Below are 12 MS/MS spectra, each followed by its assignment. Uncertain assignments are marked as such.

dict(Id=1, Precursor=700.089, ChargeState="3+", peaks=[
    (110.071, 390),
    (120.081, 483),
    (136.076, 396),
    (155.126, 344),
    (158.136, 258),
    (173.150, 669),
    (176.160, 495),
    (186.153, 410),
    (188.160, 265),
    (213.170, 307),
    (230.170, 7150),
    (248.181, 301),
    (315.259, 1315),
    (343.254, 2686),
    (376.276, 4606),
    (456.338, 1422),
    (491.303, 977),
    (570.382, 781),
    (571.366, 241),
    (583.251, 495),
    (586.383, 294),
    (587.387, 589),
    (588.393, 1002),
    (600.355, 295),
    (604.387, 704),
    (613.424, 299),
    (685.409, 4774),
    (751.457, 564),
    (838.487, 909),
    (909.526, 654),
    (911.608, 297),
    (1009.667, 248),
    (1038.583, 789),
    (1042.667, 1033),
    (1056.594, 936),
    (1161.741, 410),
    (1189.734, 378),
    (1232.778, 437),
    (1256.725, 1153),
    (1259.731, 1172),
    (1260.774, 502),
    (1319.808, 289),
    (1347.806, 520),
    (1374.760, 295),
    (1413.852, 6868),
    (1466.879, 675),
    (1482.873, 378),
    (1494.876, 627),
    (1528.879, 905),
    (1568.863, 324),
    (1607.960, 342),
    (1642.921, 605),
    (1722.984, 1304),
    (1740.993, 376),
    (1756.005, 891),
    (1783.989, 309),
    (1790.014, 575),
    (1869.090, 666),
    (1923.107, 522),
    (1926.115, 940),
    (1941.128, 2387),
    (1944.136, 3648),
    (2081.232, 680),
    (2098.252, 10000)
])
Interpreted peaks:
376.276: y1 +K[+229.1629]
491.303: y2 +D
604.387: y3 +I
751.457: y4 +F
838.487: y5 +S
909.526: y6 +A
1056.594: y7 +F
1413.852: y8 +K[+229.1629]
1528.879: y9 +N[+0.9840]
1642.921: y10 +N
1756.005: y11 +L
343.254: b1 +[+229.1629]-L
456.338: b2 +L
570.382: b3 +N
685.409: b4 +N[+0.9840]
1042.667: b5 +K[+229.1629]
1189.734: b6 +F
1260.774: b7 +A
1347.806: b8 +S
1494.876: b9 +F
1607.960: b10 +I
1722.984: b11 +D
1038.583: y7-18
315.259: a1
1161.741: a6
1232.778: a7
1319.808: a8
1466.879: a9
2098.252: precursor
120.081: immonium F
230.170: tag ion
Putative IDs:
1. [+229.1629]-LLNN[+0.9840]K[+229.1629]FASFIDK[+229.1629] (90%)
2. [+229.1629]-LLN[+0.9840]NK[+229.1629]FASFIDK[+229.1629] (5%)
Too few site-determining ions to place the modification firmly.
Modifications: a TMT 6/10/11-plex tag on the N-terminus, deamidation on N4, a TMT 6/10/11-plex tag on K5 and a TMT 6/10/11-plex tag on K12
Bonds covered: 11 of 11
Order not fixed by the main ion series: none

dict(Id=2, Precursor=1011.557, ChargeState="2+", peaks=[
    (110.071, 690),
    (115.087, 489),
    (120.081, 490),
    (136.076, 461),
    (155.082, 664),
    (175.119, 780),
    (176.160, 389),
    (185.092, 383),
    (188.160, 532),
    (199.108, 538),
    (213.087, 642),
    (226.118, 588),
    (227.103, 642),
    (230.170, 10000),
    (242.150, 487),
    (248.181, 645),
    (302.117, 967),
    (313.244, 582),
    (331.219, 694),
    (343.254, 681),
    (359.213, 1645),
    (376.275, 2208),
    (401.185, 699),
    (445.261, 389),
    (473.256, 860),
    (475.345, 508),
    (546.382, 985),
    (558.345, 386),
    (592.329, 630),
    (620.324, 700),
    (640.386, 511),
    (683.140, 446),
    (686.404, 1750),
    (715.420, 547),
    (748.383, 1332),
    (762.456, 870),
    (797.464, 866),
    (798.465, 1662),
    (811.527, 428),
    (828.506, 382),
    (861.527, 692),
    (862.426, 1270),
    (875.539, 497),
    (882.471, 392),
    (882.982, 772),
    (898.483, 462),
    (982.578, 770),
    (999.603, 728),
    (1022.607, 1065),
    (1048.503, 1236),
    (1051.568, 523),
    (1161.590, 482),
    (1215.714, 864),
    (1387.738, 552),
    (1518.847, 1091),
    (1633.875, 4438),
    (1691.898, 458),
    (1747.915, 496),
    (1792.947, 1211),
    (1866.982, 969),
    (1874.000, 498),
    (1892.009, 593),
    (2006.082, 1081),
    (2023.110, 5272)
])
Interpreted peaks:
861.527: y6
359.213: b1 +[+229.1629]-E
473.256: b2 +N
620.324: b3 +F
748.383: b4 +Q
862.426: b5 +N
1048.503: b6 +W
1161.590: b7 +L
1518.847: b8 +K[+229.1629]
1633.875: b9 +D
1874.000: b12-17
331.219: a1
445.261: a2
592.329: a3
120.081: immonium F
230.170: tag ion
Putative IDs:
1. [+229.1629]-ENFQNWLK[+229.1629]DGTVL (99%)
Modifications: a TMT 6/10/11-plex tag on the N-terminus and a TMT 6/10/11-plex tag on K8
Bonds covered: 9 of 12
Order not fixed by the main ion series: G10-L13

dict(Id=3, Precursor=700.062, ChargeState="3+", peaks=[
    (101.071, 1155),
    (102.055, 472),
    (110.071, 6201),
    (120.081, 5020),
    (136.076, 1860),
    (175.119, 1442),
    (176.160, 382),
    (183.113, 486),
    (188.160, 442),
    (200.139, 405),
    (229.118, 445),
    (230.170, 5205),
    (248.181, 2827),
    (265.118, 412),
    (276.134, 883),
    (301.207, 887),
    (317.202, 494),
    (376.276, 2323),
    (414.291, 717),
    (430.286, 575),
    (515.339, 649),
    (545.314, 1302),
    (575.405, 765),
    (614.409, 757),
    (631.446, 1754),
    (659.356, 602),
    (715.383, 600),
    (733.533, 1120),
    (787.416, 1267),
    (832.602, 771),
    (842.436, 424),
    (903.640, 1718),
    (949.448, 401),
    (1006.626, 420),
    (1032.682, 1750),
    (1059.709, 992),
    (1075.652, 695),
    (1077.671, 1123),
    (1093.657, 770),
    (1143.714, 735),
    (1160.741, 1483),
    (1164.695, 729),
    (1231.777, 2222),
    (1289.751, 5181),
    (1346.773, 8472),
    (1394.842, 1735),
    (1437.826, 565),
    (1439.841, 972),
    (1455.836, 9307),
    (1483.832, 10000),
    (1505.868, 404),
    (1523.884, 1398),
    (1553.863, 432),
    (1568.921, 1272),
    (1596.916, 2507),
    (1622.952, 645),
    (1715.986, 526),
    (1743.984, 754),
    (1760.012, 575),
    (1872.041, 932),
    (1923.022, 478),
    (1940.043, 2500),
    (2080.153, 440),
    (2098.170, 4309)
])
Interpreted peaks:
175.119: y1 +R
631.446: y3 +K[+229.1629]V
1006.626: y6 +FID
1093.657: y7 +S
1164.695: y8 +A
1553.863: y11 +NQF
317.202: b1 +[+229.1629]-S
430.286: b2 +L
545.314: b3 +N[+0.9840]
659.356: b4 +N
787.416: b5 +Q
1075.652: y7-18
2098.170: precursor
101.071: immonium Q
120.081: immonium F
230.170: tag ion
Putative IDs:
1. [+229.1629]-SLN[+0.9840]NQFASFIDK[+229.1629]VR (98%)
Modifications: a TMT 6/10/11-plex tag on the N-terminus, deamidation on N3 and a TMT 6/10/11-plex tag on K12
Bonds covered: 10 of 13
Order not fixed by the main ion series: F9-D11, K12-V13

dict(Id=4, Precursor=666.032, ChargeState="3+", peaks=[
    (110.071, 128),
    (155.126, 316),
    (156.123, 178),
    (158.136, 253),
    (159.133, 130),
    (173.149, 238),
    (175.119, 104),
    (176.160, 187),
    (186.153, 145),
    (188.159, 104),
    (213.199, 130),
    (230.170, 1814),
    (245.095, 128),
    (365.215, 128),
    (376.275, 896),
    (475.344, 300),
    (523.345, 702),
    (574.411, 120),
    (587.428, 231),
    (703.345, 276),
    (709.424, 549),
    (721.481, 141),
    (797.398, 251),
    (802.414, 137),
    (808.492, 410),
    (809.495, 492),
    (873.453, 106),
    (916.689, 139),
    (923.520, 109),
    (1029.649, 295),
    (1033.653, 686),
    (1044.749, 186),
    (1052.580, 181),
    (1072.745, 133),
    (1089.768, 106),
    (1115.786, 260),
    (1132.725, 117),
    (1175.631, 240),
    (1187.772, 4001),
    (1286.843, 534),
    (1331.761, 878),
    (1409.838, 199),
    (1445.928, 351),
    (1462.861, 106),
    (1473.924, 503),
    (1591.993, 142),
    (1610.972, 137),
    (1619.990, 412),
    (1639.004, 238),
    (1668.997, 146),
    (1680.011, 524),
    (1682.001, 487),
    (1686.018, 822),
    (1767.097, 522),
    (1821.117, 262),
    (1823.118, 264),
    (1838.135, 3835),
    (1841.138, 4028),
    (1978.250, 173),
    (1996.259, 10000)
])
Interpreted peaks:
376.275: y1 +K[+229.1629]
475.344: y2 +V
574.411: y3 +V
721.481: y4 +F
703.345: b4
802.414: b5 +V
873.453: b6 +A
230.170: tag ion
Putative IDs:
1. [+229.1629]-EESQVAGTPM[+15.9949]FVVK[+229.1629] (70%)
2. [+229.1629]-EESQVAGTP[+15.9949]MFVVK[+229.1629] (10%)
Too few site-determining ions to place the modification firmly.

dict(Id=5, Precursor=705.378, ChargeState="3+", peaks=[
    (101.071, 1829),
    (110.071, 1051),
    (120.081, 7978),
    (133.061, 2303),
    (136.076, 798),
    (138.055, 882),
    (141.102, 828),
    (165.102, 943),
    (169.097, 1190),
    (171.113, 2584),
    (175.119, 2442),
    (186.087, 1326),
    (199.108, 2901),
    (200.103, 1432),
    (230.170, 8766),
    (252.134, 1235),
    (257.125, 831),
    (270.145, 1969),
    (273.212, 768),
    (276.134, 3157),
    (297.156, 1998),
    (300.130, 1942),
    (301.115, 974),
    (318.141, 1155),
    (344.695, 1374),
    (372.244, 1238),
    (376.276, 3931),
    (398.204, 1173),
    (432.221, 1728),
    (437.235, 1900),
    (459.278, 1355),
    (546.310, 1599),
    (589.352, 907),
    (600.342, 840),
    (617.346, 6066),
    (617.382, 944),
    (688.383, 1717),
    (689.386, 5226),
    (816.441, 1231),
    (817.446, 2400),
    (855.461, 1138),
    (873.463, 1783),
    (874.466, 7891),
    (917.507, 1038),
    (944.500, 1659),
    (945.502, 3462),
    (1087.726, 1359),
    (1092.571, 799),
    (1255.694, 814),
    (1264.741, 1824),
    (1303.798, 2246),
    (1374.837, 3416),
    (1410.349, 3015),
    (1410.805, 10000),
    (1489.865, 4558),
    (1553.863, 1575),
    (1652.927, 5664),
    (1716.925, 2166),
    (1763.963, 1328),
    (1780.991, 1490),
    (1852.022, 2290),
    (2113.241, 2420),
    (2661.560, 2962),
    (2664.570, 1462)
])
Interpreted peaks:
376.276: y1 +K[+229.1629]
1553.863: y10
1716.925: y11 +Y
199.108: b2 +TP
270.145: b3 +A
398.204: b4 +Q
617.382: y4-64
1087.726: y6-64
1303.798: y8-64
1374.837: y9-64
1489.865: y10-64
1652.927: y11-64
1780.991: y12-64
1852.022: y13-64
252.134: b3-18
171.113: a2
101.071: immonium Q
136.076: immonium Y
230.170: tag ion
Putative IDs:
1. TPAQYDASELK[+229.1629]ASM[+15.9949]K[+229.1629] (60%)

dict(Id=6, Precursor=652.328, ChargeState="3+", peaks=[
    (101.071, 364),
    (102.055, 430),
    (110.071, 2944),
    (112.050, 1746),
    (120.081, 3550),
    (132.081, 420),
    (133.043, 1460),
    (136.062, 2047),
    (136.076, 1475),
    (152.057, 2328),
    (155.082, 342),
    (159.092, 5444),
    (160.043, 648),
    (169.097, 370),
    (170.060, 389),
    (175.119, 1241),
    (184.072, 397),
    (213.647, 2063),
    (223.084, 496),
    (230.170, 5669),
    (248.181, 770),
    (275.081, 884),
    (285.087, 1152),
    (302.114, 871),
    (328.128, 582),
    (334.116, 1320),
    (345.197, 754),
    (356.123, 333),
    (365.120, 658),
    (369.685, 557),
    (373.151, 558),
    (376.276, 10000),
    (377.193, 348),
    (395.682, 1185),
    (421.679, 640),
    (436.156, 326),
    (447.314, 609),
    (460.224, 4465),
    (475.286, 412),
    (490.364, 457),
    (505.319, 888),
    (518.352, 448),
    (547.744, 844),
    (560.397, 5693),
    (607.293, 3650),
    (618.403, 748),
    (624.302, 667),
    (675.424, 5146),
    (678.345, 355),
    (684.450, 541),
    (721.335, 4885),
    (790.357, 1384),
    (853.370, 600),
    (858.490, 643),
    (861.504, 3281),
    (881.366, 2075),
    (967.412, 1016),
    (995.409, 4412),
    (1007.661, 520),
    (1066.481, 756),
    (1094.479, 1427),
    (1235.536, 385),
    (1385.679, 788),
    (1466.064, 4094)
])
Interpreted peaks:
376.276: y1 +K[+229.1629]
560.397: y3 +AL
675.424: y4 +D
861.504: y5 +W
345.197: b1 +[+229.1629]-D
460.224: b2 +D
607.293: b3 +F
721.335: b4 +N
881.366: b5 +C[+57.0215]
995.409: b6 +N
1094.479: b7 +V
853.370: a5
967.412: a6
1066.481: a7
275.081: int. NC[+57.0215]
302.114: int. WD
373.151: int. WDA
120.081: immonium F
133.043: immonium C(cam)
159.092: immonium W
230.170: tag ion
Putative IDs:
1. [+229.1629]-DDFNC[+57.0215]NVWDALK[+229.1629] (99%)
Modifications: a TMT 6/10/11-plex tag on the N-terminus, carbamidomethylation on C5 and a TMT 6/10/11-plex tag on K12
Bonds covered: 10 of 11
Order not fixed by the main ion series: A10-L11

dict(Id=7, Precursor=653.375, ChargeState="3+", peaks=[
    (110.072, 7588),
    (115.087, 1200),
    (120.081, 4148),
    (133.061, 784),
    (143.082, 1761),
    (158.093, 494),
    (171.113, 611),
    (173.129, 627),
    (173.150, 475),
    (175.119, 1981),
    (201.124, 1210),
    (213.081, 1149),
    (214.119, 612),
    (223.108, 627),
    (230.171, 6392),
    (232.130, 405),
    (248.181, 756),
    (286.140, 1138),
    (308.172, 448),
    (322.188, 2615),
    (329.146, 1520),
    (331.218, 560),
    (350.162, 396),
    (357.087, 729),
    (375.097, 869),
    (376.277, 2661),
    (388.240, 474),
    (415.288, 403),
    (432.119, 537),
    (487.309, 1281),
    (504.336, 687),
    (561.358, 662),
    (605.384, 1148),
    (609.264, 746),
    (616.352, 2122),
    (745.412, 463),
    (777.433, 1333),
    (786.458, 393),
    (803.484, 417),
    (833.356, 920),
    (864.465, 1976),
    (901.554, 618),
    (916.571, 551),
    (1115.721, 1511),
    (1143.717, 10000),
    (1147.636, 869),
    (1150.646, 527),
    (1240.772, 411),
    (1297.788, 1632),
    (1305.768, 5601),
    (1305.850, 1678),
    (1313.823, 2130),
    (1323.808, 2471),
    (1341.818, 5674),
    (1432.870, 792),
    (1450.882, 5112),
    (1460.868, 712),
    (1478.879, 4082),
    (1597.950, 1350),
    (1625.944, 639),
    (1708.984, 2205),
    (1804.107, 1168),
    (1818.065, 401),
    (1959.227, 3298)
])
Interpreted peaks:
133.061: y1 +N
232.130: y2 +V
331.218: b1 +[+229.1629]-T
388.240: b2 +G
487.309: b3 +V
616.352: b4 +E
786.458: b6 +LG
1143.717: b7 +K[+229.1629]
1240.772: b8 +P
1341.818: b9 +T
1478.879: b10 +H
1625.944: b11 +F
214.119: y2-18
777.433: y12-17^2
1323.808: b9-18
1460.868: b10-18
1708.984: b12-18
1115.721: a7
1313.823: a9
1450.882: a10
1597.950: a11
171.113: int. LG
173.129: int. TV-28
201.124: int. TV
286.140: int. GVE
415.288: int. GK[+229.1629]
110.072: immonium H
120.081: immonium F
230.171: tag ion
Putative IDs:
1. [+229.1629]-TGVELGK[+229.1629]PTHFTVN (99%)
Modifications: a TMT 6/10/11-plex tag on the N-terminus and a TMT 6/10/11-plex tag on K7
Bonds covered: 12 of 13
Order not fixed by the main ion series: L5-G6

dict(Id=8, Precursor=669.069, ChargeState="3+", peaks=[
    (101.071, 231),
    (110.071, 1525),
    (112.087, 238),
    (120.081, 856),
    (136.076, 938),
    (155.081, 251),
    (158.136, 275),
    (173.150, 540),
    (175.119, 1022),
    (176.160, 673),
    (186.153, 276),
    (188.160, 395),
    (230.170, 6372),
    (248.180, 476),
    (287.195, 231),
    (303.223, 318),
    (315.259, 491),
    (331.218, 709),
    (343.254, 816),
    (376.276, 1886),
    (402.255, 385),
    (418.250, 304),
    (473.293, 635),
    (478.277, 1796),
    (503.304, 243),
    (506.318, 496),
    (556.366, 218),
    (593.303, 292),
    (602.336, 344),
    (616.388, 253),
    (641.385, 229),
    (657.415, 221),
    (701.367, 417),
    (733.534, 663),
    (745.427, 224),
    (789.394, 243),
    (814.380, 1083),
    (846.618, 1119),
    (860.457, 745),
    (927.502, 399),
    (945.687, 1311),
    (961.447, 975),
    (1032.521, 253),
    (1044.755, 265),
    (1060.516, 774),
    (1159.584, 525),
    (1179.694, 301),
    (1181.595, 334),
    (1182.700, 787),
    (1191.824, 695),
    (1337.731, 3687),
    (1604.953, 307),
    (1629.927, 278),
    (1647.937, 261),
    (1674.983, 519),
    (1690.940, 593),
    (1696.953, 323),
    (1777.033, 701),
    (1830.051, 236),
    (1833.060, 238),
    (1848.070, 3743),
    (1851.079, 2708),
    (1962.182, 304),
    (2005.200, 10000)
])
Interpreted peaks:
376.276: y1 +K[+229.1629]
733.534: y2 +K[+229.1629]
846.618: y3 +L
945.687: y4 +V
1044.755: y5 +V
1191.824: y6 +F
1674.983: y11
331.218: b1 +[+229.1629]-T
402.255: b2 +A
473.293: b3 +A
602.336: b4 +E
814.380: b6 +N[-17.0265]D
961.447: b7 +F
1060.516: b8 +V
1159.584: b9 +V
1629.927: b11 +LK[+229.1629]
303.223: a1
1032.521: a8
2005.200: precursor
120.081: immonium F
230.170: tag ion
Putative IDs:
1. [+229.1629]-TAAEN[-17.0265]DFVVLK[+229.1629]K[+229.1629] (75%)

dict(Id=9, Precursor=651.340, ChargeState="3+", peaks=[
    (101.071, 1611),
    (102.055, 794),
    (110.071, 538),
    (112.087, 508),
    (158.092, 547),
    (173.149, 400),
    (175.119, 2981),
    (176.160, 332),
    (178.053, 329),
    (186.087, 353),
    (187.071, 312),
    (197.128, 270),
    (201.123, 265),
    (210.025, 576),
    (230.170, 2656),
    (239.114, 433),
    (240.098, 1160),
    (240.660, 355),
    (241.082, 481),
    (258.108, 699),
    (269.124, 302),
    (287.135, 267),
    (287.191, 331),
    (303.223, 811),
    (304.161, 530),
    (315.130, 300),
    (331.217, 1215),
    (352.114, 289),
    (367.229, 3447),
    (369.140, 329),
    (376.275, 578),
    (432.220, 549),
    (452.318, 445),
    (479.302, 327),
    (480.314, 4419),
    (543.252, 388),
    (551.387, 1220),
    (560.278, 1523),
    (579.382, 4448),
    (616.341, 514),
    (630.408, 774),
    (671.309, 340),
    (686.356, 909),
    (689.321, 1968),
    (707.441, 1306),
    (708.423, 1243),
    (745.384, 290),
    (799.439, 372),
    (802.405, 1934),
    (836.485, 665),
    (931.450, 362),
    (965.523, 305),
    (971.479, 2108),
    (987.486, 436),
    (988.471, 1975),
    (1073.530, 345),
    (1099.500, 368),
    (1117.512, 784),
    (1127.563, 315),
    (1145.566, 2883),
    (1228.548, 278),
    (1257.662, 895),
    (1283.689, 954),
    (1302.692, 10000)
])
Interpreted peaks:
175.119: y1 +R
304.161: y2 +E
432.220: y3 +Q
560.278: y4 +Q
689.321: y5 +E
802.405: y6 +L
931.450: y7 +Q[+0.9840]
988.471: y8 +G
1117.512: y9 +E
367.229: b1 +[+229.1629]-H
480.314: b2 +L
240.660: b2^2
579.382: b3 +V
707.441: b4 +Q
158.092: y1-17
287.135: y2-17
543.252: y4-17
671.309: y5-18
1099.500: y9-18
1228.548: y10-17
452.318: a2
551.387: a3
187.071: int. EG
240.098: int. QE-18
258.108: int. QE
315.130: int. QEG
101.071: immonium Q
102.055: immonium E
110.071: immonium H
112.087: immonium R-17
230.170: tag ion
Putative IDs:
1. [+229.1629]-HLVQQEGQ[+0.9840]LEQQER (90%)
Modifications: a TMT 6/10/11-plex tag on the N-terminus and deamidation on Q8
Bonds covered: 13 of 13
Order not fixed by the main ion series: none

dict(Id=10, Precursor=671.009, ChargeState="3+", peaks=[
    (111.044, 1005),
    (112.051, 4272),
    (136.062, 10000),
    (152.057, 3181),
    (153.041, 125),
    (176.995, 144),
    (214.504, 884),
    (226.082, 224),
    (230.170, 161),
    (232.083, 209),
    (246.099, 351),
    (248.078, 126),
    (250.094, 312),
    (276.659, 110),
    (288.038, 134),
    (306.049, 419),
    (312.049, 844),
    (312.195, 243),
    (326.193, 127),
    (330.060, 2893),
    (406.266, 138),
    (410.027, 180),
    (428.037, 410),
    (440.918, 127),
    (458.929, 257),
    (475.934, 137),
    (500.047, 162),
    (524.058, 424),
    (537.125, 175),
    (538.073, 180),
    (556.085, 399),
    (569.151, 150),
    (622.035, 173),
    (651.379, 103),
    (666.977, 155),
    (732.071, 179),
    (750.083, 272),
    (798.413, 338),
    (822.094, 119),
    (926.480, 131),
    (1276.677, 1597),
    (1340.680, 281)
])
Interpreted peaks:
926.480: y6
276.659: b3^2 +[+229.1629]-HQG
651.379: b4 +V
326.193: b4^2
798.413: b5 +M[+15.9949]
230.170: tag ion
Putative IDs:
1. [+229.1629]-HQGVM[+15.9949]VGMGQK[+229.1629]DSY (60%)

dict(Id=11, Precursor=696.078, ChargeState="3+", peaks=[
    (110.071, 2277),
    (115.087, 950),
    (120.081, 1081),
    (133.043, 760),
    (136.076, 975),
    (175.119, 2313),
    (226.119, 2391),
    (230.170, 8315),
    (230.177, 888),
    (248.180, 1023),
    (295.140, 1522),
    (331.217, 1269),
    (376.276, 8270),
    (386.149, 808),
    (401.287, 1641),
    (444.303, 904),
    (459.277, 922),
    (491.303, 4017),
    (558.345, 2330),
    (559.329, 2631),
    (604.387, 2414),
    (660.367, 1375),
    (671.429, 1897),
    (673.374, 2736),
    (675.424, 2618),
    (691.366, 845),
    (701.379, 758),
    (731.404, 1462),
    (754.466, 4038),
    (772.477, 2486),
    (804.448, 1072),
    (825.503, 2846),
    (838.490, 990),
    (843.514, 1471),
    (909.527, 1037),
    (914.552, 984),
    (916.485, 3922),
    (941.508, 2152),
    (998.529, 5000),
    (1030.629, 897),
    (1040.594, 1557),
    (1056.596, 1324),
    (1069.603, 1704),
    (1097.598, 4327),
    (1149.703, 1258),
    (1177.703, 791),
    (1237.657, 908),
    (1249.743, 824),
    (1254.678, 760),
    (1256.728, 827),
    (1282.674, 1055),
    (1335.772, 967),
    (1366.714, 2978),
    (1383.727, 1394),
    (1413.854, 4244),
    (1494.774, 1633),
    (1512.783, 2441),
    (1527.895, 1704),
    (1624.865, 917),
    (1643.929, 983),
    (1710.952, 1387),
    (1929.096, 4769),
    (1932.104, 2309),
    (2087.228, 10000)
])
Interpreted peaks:
376.276: y1 +K[+229.1629]
491.303: y2 +D
604.387: y3 +I
838.490: y5 +SF
909.527: y6 +A
1056.596: y7 +F
1413.854: y8 +K[+229.1629]
1527.895: y9 +N
331.217: b1 +[+229.1629]-T
444.303: b2 +L
559.329: b3 +N[+0.9840]
673.374: b4 +N
1030.629: b5 +K[+229.1629]
1177.703: b6 +F
1335.772: b8 +AS
1710.952: b11 +FID
1149.703: a6
120.081: immonium F
230.170: tag ion
Putative IDs:
1. [+229.1629]-TLN[+0.9840]NK[+229.1629]FASFIDK[+229.1629] (55%)
2. [+229.1629]-TLNN[+0.9840]K[+229.1629]FASFIDK[+229.1629] (40%)
Too few site-determining ions to place the modification firmly.

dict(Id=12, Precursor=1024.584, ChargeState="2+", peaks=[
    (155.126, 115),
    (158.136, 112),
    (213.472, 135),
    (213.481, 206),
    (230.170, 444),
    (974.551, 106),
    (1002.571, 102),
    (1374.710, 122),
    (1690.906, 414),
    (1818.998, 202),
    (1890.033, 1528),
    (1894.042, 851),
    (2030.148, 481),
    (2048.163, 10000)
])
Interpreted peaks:
1374.710: y10
2048.163: precursor
230.170: tag ion
Putative IDs:
1. [+229.1629]-SK[+229.1629]AEAEALYQTK[+229.1629] and a sodium ion in place of a proton (+21.982 Da), position not fixed by the fragments (40%)

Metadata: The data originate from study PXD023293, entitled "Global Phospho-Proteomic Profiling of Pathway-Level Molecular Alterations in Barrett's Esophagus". Biological source: Homo sapiens. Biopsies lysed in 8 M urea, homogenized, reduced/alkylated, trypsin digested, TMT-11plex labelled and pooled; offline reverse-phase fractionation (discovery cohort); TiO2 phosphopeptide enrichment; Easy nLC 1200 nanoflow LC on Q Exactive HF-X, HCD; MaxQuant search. Proteins were digested with trypsin. The peptides were measured on Q Exactive HF-X. Note that fragments of known charge are reported as if singly charged.